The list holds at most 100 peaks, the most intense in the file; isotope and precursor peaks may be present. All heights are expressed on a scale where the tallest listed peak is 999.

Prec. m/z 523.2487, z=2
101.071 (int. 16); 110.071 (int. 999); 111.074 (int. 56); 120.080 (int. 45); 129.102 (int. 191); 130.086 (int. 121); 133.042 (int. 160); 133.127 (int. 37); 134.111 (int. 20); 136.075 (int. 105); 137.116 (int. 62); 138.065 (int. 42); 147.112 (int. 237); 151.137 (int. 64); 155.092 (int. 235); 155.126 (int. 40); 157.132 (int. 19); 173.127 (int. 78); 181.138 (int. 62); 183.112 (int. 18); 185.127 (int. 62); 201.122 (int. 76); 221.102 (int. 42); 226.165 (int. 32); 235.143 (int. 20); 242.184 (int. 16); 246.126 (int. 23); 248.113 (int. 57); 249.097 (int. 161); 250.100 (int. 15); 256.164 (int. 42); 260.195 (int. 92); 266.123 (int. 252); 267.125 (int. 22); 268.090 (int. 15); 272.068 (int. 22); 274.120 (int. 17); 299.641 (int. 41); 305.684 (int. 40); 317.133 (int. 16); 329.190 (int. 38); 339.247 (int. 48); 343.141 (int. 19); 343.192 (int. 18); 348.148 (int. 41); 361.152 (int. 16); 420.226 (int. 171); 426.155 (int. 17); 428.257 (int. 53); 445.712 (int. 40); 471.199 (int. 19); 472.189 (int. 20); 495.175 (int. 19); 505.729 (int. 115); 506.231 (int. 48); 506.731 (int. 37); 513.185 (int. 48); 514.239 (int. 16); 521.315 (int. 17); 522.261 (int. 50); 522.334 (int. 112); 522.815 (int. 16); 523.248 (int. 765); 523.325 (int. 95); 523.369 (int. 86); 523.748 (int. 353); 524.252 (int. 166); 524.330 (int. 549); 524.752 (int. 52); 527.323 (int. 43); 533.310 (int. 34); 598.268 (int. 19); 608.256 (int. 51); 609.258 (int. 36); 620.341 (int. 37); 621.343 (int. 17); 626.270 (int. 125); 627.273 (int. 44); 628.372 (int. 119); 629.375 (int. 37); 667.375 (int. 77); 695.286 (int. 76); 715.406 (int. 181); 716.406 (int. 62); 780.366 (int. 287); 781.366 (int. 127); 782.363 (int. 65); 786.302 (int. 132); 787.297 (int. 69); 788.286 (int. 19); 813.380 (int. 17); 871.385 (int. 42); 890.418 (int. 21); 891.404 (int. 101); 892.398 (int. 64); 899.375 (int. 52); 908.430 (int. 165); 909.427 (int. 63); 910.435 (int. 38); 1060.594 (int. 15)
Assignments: 147.112 y1 +K, 260.195 y2 +L, 420.226 y3 +C[Carbamidomethyl], 533.310 y4 +I, 620.341 y5 +S, 780.366 y6 +C[Carbamidomethyl], 908.430 y7 +Q, 266.123 b2 +HQ, 426.155 b3 +C[Carbamidomethyl], 513.185 b4 +S, 626.270 b5 +I, 786.302 b6 +C[Carbamidomethyl], 899.375 b7 +L, 129.102 y1-H2O, 130.086 y1-NH3, 242.184 y2-H2O, 890.418 y7-H2O, 891.404 y7-NH3, 445.712 y7-H2O++, 248.113 b2-H2O, 249.097 b2-NH3, 495.175 b4-H2O, 608.256 b5-H2O, 871.385 a7, 514.239 prec-H2O++, 523.248 prec++, 173.127 int SI-CO, 183.112 int SI-H2O, 201.122 int SI, 246.126 int IC[Carbamidomethyl]-CO, 274.120 int IC[Carbamidomethyl], 343.141 int C[Carbamidomethyl]SI-H2O, 361.152 int C[Carbamidomethyl]SI, 101.071 immonium Q, 110.071 immonium H, 133.042 immonium C(cam), 111.074 immonium H 13C, 250.100 b2-NH3 13C, 267.125 b2 13C, 523.748 prec++ 13C, 524.252 prec++ 13C2, 524.752 prec++ 13C3, 609.258 b5-H2O 13C, 621.343 y5 13C, 627.273 b5 13C, 781.366 y6 13C, 782.363 y6 13C2, 909.427 y7 13C, 910.435 y7 13C2
Rank 1: HQC[Carbamidomethyl]SIC[Carbamidomethyl]LK, 99%
PTMs: carbamidomethylation on C3 and carbamidomethylation on C6
Elemental formula: C42H72N14O13S2
Precursor error: -1.6 ppm
Explained intensity: 64%
Observed mass: 1044.483 Da
Residues whose order the peaks leave open: none

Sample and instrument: The sample was obtained from Homo sapiens. Sample details: extract: whole proteome; method: triplex SILAC (light/medium/heavy), basic reversed-phase fractionation, Q Exactive; silac mix: light lenalidomide 1 uM, medium lenalidomide 10 uM, heavy DMSO; fraction: 18. Digestion was done with trypsin. Frag. method: HCD.